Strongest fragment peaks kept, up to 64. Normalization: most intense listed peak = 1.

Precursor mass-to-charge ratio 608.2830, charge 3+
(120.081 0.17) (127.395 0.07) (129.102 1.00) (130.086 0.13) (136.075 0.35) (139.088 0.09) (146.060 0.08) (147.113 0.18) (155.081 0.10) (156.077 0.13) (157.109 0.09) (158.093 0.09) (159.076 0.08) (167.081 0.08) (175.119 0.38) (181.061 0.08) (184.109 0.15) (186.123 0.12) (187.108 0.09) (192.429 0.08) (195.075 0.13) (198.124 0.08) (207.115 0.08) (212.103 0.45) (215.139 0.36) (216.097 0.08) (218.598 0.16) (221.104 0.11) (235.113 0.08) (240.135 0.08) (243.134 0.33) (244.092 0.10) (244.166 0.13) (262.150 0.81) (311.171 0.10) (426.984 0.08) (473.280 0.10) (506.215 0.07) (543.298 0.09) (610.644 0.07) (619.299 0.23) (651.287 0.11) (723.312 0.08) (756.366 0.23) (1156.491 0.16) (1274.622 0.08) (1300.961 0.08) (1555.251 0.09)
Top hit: IENPNVGNNDHLEDSR [90%]
Modified residues: none | Molecular formula: C73H115N25O30 | Theoretical neutral mass: 1821.8242 Da | Mass error: +1.6 ppm | Bonds covered: 7 of 15 | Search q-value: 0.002 | Measured neutral mass: 1821.827 Da | Cleavage: one end was not made by the enzyme | Residues whose order the peaks leave open: I1-E2, N3-V6, G7-D10, E13-D14
Annotation: {"y1": 175.119, "y2": 262.150, "y4": 506.215, "y5": 619.299, "y6": 756.366, "y10": 1156.491, "b2": 243.134, "y1-H2O": 157.109, "y1-NH3": 158.093, "a2": 215.139, "int PNV": 311.171}

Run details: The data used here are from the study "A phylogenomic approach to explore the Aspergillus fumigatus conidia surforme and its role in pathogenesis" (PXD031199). Sample details: material: conidial surface peptides (trypsin shaving); medium: potato dextrose agar. The proteins had been digested by trypsin. Acquisition was done on Q Exactive HF.